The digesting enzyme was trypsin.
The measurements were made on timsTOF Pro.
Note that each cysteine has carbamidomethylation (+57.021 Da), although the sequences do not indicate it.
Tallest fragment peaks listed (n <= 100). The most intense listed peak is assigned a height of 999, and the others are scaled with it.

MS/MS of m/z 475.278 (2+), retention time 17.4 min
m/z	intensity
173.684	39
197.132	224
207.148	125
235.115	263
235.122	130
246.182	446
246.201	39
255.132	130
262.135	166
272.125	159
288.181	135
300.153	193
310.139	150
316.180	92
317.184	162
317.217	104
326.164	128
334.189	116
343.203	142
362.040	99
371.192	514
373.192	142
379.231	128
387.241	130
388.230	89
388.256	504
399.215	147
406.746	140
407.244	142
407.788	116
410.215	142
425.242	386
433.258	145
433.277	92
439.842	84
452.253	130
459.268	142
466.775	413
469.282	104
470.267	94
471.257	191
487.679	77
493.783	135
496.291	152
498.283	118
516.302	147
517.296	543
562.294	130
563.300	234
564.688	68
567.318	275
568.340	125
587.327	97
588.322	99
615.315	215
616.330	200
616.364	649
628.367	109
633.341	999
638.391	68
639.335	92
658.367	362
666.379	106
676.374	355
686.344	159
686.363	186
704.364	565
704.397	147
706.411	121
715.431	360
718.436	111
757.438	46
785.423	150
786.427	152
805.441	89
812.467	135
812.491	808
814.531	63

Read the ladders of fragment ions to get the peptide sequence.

The precursor sits at m/z 475.278 with charge 2+, so the neutral mass is 948.541 Da.

y ions, from the C-terminus, starting at water plus a proton (19.018):
y2 246.182: +227.164 = a mass that would fit K + V
y3 317.217: +71.035 = A
y4 388.256: +71.039 = A
y5 517.296: +129.040 = E
y6 616.364: +99.068 = V
y7 715.431: +99.067 = V
y8 812.491: +97.060 = P
End of the y ladder to MH+: 137.06 = H

The b series is read from the N-terminus and starts from a proton (1.007):
b2 235.122: +234.115 = a mass that would fit A + Y, or F + S, or H + P
b3 334.189: +99.067 = V
b4 433.258: +99.069 = V
b5 562.294: +129.036 = E
b6 633.341: +71.047 = A
b7 704.364: +71.023 = A
From the final b ion to the whole peptide (MH+ minus water): 227.17 = a mass that would fit K + V

Reading, N- to C-terminus: HPVVEAA[227.164] (unresolved stretches are given as masses).

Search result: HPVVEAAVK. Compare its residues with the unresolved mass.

The gap of 227.164 is VK, calculated 227.163.
Total: 948.539 Da calculated, 948.541 Da from the precursor.

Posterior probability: 99%
Peak annotations:
* 246.18 = y(2)
* 317.22 = y(3)
* 388.26 = y(4)
* 517.30 = y(5)
* 616.36 = y(6)
* 715.43 = y(7)
* 812.49 = y(8)
* 406.75 = y(8)²⁺
* 235.12 = b(2)
* 334.19 = b(3)
* 433.26 = b(4)
* 562.29 = b(5)
* 633.34 = b(6)
* 704.36 = b(7)
* 316.18 = b(3)-H2O
* 615.32 = b(6)-H2O
* 686.36 = b(7)-H2O
* 785.42 = b(8)-H2O
* 676.37 = a(7)
* 272.13 = int EAA
* 300.15 = int VEA
* 371.19 = int VEAA
* 425.24 = int PVVE
* 407.24 = y(8)²⁺+i
* 786.43 = b(8)-H2O+i